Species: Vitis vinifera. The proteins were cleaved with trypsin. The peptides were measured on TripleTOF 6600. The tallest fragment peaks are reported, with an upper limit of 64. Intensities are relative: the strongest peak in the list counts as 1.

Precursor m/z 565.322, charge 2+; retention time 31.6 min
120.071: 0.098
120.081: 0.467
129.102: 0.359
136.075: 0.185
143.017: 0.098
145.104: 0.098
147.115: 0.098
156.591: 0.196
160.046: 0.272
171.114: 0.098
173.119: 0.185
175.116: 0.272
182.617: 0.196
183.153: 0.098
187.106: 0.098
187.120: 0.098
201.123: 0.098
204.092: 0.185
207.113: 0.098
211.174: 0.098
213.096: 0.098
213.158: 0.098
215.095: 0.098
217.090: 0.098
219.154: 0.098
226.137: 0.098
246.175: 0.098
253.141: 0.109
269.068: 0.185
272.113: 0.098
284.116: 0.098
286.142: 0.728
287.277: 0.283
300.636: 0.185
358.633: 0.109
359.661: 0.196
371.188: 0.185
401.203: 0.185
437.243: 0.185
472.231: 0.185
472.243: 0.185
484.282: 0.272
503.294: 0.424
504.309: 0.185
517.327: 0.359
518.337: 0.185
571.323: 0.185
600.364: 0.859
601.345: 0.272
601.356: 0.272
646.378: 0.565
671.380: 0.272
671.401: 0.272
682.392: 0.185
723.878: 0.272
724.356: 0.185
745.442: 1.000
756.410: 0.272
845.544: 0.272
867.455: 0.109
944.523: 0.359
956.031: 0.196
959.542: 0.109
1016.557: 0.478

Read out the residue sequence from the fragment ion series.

Precursor (2+) at m/z 565.322: neutral mass 1128.629 Da.

Stepping through the y ions from the C-terminus, beginning from water plus a proton (19.018):
y1 147.115: +128.097 = K
y2 246.175: +99.060 = V
y? 517.327: +271.152 = a gap, left open
y? 646.378: +129.051 = E
y? 745.442: +99.064 = V
y? 959.542: +214.100 = tentatively D + V, order unknown
y? 1016.557: +57.015 = G
Beyond the last y ion, up to the whole peptide (MH+): 113.08 = L/I

Take a proton (1.007) as the start and read the b series from the N-terminus:
b2 171.114: +170.107 = tentatively A + V, or G + L/I, order unknown
b3 286.142: +115.028 = D
b5 484.282: +198.140 = a gap consistent with V + V

From b 286.142, y 745.442 and the neutral mass: 99.06 = V

From these steps alone: LGDVVE{271.152}VK. L is written for L/I.

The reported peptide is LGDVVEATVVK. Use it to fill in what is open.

ATV accounts for the 271.152 gap (calc. 271.153).
The whole peptide comes to 1128.639 Da, against 1128.629 measured.

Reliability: highly likely, 90%
Explained peaks: 147.115 (y1), 246.175 (y2), 517.327 (y5), 646.378 (y6), 745.442 (y7), 959.542 (y9), 1016.557 (y10), 171.114 (b2), 286.142 (b3), 484.282 (b5), 129.102 (y1-H2O), 371.188 (int(GDVV)), 401.203 (int(VEAT)), 518.337 (y5 13C)